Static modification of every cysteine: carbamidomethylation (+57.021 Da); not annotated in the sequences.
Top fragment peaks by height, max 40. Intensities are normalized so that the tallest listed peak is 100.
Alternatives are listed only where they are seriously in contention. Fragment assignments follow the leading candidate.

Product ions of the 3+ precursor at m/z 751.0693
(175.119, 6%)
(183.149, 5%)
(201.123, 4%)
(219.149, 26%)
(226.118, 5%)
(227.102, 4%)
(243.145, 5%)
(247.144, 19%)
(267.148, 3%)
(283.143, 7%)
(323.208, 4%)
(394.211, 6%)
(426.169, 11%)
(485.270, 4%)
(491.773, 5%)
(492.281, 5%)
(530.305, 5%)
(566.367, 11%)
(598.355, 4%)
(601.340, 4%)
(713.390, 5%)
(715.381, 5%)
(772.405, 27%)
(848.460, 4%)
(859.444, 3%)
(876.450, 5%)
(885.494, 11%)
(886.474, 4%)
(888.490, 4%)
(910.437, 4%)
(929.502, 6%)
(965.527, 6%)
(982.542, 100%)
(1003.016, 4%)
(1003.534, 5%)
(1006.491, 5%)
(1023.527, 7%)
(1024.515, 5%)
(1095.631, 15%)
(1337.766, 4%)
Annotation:
ion	m/z
y9	982.542
y7	772.405
a2	219.149
b2	247.144
y10	1095.631
FYD internal	426.169
y8	885.494
y9-NH3	965.527
y1	175.119
y16^2	929.502
b3	394.211
NK internal	243.145
y6	715.381
y9^2	491.773
y4	530.305
y5	601.340
y17^2	1003.016
IENK internal	485.270
y12	1337.766
Peptide call: VFFYDIENKLPLGNAQQVR
Confidence: 99%
Modified residues: none
Formula: C104H159N27O29
Calculated mass: 2250.1797 Da
Precursor error: +2.8 ppm
Matched intensity: 72%
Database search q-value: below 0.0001
Order not shown by the fragments: V1-F2, Y4-E7, N8-K9, Q16-V18

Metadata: Digestion of the proteins employed trypsin. Instrument: Q Exactive HF (fragmentation by HCD).